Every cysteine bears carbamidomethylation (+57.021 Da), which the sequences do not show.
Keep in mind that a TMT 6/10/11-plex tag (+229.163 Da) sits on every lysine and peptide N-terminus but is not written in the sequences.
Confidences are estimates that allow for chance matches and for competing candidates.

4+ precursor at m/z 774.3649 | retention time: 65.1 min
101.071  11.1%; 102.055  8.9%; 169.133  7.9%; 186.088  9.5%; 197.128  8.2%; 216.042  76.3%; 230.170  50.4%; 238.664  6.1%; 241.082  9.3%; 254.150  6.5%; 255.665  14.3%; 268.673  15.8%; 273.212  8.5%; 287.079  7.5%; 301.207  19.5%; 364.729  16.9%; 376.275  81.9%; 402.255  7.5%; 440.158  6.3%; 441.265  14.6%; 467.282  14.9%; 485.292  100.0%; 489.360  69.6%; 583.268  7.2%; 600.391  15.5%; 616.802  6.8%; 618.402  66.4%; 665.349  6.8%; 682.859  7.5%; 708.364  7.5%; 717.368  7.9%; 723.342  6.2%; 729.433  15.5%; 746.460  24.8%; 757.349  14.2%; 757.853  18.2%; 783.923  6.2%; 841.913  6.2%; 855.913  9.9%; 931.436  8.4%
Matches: no peptide assigned

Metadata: Origin (species): Homo sapiens. Sample conditions: material: epithelial cells; health: HER2-positive breast cancer; extract: phosphotyrosine immunoprecipitation and IMAC phosphopeptide enrichment. Enzymatic digestion was performed using trypsin. Mass spectrometer: Q Exactive. Fragmentation method: HCD.